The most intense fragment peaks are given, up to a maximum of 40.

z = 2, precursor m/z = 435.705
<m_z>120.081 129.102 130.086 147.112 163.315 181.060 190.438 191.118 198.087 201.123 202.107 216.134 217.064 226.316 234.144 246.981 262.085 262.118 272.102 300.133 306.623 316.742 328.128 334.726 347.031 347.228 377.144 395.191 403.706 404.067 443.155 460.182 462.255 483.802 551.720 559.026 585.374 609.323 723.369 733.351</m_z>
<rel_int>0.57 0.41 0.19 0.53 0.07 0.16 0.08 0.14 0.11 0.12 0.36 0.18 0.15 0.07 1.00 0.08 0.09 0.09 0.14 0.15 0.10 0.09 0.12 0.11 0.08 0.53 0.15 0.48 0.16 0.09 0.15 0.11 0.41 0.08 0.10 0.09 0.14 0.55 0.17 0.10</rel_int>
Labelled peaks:
- 147.112: y1 +K
- 234.144: y2 +S
- 347.228: y3 +I
- 462.255: y4 +D
- 609.323: y5 +F
- 723.369: y6 +N
- 262.085: b2 +M[+15.9949]N
- 129.102: y1-H2O
- 130.086: y1-NH3
- 216.134: y2-H2O
- 198.087: b2-CH4SO
- 460.182: b4-CH4SO
- 403.706: precursor-CH4SO²⁺
- 201.123: int. IS
- 262.118: int. NF
- 377.144: int. NFD
- 120.081: immonium F
Call: M[+15.9949]NFDISK
Probability correct: 99%
Monoisotopic mass: 869.3953 Da
Matched intensity: 63%
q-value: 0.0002
Protein match: Inner membrane protein YgaP-like transmembrane domain-containing protein (THSYN_15135, A0A2K8U9R8)
Position in protein: 1-7
Species: Candidatus Thiodictyon
Neutral mass: 869.395 Da
Order taken from the database: none

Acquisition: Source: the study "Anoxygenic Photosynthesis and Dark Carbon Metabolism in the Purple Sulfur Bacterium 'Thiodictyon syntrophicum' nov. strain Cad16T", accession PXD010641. Origin (species): Candidatus Thiodictyon syntrophicum str. Cad16. Experimental condition: strain: Cad16T; genome: GCA_002813775.1; material: cells from in situ dialysis bag culture; medium: autotrophic Pfennig's medium II; setting: Lake Cadagno chemocline, in situ. Digestion protease: trypsin. The instrument in this experiment was Q Exactive; ions were fragmented by HCD.